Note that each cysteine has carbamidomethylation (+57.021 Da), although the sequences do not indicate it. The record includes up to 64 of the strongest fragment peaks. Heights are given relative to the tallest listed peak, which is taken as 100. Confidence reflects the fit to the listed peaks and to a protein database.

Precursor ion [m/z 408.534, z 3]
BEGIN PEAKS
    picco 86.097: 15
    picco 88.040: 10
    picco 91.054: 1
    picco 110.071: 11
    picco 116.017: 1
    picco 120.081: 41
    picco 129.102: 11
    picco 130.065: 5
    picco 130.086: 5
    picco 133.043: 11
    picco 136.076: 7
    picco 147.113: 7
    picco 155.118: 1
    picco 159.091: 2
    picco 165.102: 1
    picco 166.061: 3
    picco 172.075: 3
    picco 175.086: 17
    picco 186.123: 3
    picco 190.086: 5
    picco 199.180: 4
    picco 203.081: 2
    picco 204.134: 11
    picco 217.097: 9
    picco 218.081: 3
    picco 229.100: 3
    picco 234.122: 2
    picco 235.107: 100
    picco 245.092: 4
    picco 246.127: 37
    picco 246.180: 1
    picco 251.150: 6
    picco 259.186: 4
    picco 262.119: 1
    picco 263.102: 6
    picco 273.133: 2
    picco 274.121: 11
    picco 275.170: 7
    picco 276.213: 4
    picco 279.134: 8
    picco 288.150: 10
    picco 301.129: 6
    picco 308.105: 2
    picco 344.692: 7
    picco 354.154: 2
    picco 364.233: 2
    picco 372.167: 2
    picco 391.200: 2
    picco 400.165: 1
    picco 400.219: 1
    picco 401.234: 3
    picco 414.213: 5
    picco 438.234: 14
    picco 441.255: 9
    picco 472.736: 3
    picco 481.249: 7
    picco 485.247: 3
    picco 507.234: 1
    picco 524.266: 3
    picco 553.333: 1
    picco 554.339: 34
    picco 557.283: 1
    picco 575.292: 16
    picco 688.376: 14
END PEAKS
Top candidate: DFCIIHYAGK (0.99)
Modified residues: only the fixed ones
Molecular formula: C56H82N14O15S
Theoretical neutral mass: 1222.5805 Da
Intensity explained: 74%
Cleavages seen: 8 of 9
Order not shown by the fragments: D1-F2
Peak labels:
BEGIN PEAKS
    picco 86.097: 15 = imm L/I
    picco 88.040: 10 = a1
    picco 91.054: 1 = ?
    picco 110.071: 11 = imm H
    picco 116.017: 1 = ?
    picco 120.081: 41 = imm F
    picco 129.102: 11 = y1-H2O
    picco 130.065: 5 = ?
    picco 130.086: 5 = y1-NH3
    picco 133.043: 11 = imm C(cam)
    picco 136.076: 7 = imm Y
    picco 147.113: 7 = y1
    picco 155.118: 1 = ?
    picco 159.091: 2 = ?
    picco 165.102: 1 = ?
    picco 166.061: 3 = ?
    picco 172.075: 3 = ?
    picco 175.086: 17 = ?
    picco 186.123: 3 = y2-H2O
    picco 190.086: 5 = ?
    picco 199.180: 4 = ?
    picco 203.081: 2 = ?
    picco 204.134: 11 = y2
    picco 217.097: 9 = ?
    picco 218.081: 3 = ?
    picco 229.100: 3 = ?
    picco 234.122: 2 = ?
    picco 235.107: 100 = a2
    picco 245.092: 4 = b2-H2O
    picco 246.127: 37 = internal CI-CO
    picco 246.180: 1 = ?
    picco 251.150: 6 = internal IH
    picco 259.186: 4 = ?
    picco 262.119: 1 = ?
    picco 263.102: 6 = b2
    picco 273.133: 2 = internal HY-CO
    picco 274.121: 11 = internal CI
    picco 275.170: 7 = y3
    picco 276.213: 4 = ?
    picco 279.134: 8 = ?
    picco 288.150: 10 = y5^2
    picco 301.129: 6 = internal HY
    picco 308.105: 2 = internal FC
    picco 344.692: 7 = y6^2
    picco 354.154: 2 = ?
    picco 364.233: 2 = internal IIH
    picco 372.167: 2 = internal HYA
    picco 391.200: 2 = ?
    picco 400.165: 1 = ?
    picco 400.219: 1 = ?
    picco 401.234: 3 = y7^2
    picco 414.213: 5 = internal IHY
    picco 438.234: 14 = y4
    picco 441.255: 9 = ?
    picco 472.736: 3 = y8-NH3^2
    picco 481.249: 7 = y8^2
    picco 485.247: 3 = internal IHYA
    picco 507.234: 1 = ?
    picco 524.266: 3 = internal CIIH
    picco 553.333: 1 = ?
    picco 554.339: 34 = ?
    picco 557.283: 1 = ?
    picco 575.292: 16 = y5
    picco 688.376: 14 = y6
END PEAKS

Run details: The material is from Homo sapiens. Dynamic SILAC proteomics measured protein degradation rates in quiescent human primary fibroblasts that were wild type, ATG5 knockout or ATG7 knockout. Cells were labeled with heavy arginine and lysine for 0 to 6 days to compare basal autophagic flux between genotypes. The sample: strain: HCA2-hTert; material: primary fibroblasts; genotype: ATG7 knockout; treatment: heavy SILAC labeling (13C6 Arg, 13C6 Lys); time: 4 days of labeling; medium: SILAC MEM with 15% dialyzed FBS; setting: confluent quiescent culture. Fragmentation technique: HCD.